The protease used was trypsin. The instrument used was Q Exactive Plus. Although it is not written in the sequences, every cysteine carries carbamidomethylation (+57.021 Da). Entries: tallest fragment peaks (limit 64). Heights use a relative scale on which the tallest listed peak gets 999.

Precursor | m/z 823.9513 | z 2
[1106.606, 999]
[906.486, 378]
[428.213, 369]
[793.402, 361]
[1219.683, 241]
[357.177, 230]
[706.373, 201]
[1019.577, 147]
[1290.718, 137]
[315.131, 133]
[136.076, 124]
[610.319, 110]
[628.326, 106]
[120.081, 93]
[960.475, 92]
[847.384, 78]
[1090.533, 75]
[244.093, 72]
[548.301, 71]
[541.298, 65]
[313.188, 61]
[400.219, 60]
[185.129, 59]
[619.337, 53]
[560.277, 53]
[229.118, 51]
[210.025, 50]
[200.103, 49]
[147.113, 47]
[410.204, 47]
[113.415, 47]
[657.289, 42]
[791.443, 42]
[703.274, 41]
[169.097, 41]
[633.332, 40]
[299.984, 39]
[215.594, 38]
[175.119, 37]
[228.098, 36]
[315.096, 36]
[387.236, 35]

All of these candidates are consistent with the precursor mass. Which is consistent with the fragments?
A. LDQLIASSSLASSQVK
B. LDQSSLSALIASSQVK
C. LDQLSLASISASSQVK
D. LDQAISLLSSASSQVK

LDQAISLLSSASSQVK, labeled D.

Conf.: almost certain
Labelled peaks:
mz,ion
147.113,y1+
185.129,AI internal
200.103,QA internal
229.118,b2+
244.093,DQ internal
313.188,QAI internal
315.131,DQA internal
357.177,b3+
400.219,a4+
410.204,b4-H2O+
428.213,b4+
541.298,b5+
548.301,y5+
610.319,b6-H2O+
619.337,y6+
628.326,b6+
706.373,y7+
793.402,y8+
906.486,y9+
1019.577,y10+
1106.606,y11+
1219.683,y12+
1290.718,y13+